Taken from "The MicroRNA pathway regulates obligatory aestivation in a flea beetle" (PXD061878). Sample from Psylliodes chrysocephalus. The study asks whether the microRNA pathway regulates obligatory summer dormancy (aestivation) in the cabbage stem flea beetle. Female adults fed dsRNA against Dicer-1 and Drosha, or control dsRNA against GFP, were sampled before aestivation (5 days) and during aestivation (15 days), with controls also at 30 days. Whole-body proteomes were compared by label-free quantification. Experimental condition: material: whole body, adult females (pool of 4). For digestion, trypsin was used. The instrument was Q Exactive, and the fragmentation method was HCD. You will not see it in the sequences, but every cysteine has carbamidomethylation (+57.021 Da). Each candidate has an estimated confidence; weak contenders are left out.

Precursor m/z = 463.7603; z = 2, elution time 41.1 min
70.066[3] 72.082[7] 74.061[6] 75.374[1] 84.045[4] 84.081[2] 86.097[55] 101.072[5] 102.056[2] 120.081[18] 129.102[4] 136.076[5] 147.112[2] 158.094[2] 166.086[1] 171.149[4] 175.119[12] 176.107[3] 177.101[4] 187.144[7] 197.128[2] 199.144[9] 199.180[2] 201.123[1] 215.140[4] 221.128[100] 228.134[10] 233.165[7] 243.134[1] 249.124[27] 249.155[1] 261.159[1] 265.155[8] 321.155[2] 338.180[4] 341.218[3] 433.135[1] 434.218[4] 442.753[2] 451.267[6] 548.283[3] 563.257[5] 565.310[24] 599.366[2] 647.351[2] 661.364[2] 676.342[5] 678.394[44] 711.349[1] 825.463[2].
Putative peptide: TFLNLYR, 0.99
Modifications: none
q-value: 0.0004
Protein match: Uncharacterized protein (PSYICH_LOCUS15246, A0A9P0DCC4)
Position in protein: 262-268
Neutral mass: 925.506 Da
Labelled peaks:
70.066[3](unknown) 72.082[7](unknown) 74.061[6](a1) 75.374[1](unknown) 84.045[4](unknown) 84.081[2](unknown) 86.097[55](imm. L/I) 101.072[5](unknown) 102.056[2](unknown) 120.081[18](imm. F) 129.102[4](unknown) 136.076[5](imm. Y) 147.112[2](unknown) 158.094[2](y1-NH3) 166.086[1](unknown) 171.149[4](unknown) 175.119[12](y1) 176.107[3](unknown) 177.101[4](unknown) 187.144[7](unknown) 197.128[2](unknown) 199.144[9](unknown) 199.180[2](unknown) 201.123[1](unknown) 215.140[4](unknown) 221.128[100](a2) 228.134[10](int. LN) 233.165[7](int. FL-CO) 243.134[1](unknown) 249.124[27](b2) 249.155[1](unknown) 261.159[1](int. FL) 265.155[8](unknown) 321.155[2](y2-NH3) 338.180[4](y2) 341.218[3](int. LNL) 433.135[1](unknown) 434.218[4](unknown) 442.753[2](unknown) 451.267[6](y3) 548.283[3](y4-NH3) 563.257[5](unknown) 565.310[24](y4) 599.366[2](unknown) 647.351[2](unknown) 661.364[2](y5-NH3) 676.342[5](unknown) 678.394[44](y5) 711.349[1](unknown) 825.463[2](y6).